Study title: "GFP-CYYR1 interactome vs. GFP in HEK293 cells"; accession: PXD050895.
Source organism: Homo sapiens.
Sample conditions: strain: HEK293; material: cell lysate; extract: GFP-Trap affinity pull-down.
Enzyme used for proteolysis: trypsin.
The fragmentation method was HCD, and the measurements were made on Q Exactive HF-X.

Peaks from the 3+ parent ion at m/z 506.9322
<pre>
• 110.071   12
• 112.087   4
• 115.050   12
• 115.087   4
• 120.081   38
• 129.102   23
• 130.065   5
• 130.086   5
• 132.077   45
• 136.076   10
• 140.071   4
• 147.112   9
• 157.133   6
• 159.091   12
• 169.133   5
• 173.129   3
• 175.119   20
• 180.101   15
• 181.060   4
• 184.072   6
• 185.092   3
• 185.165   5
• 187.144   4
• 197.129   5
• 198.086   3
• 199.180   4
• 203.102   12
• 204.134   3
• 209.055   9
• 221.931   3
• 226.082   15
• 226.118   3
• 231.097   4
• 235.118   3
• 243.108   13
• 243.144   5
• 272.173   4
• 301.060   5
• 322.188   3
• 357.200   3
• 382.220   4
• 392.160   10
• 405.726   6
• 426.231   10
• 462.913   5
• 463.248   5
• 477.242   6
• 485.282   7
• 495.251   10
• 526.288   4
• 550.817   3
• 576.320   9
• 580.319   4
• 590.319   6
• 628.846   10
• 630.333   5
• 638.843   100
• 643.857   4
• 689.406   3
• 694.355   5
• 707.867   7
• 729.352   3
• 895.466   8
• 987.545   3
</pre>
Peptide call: NQPQRPESFLFR
Reliability: firm, 99%
Other possibilities: none
Calculated mass: 1517.7739 Da
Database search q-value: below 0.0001
Source protein: DISP complex protein LRCH3 (LRCH3, Q96II8)
Position in protein: 604-615
Taxon: Homo sapiens
Stretches of unproven order: N1-Q2, P6-L10
Peak assignments:
ion	m/z
y1 +R	175.119
y2 +F	322.188
y7	895.466
y8^2+ +R	526.288
y9^2+ +Q	590.319
y10^2+ +P	638.843
y10^3+	426.231
b2 +NQ	243.108
y10-NH3^2+	630.333
y11-NH3^2+	694.355
b2-NH3	226.082
PQR internal	382.220
immonium R-NH3	112.087
immonium F	120.081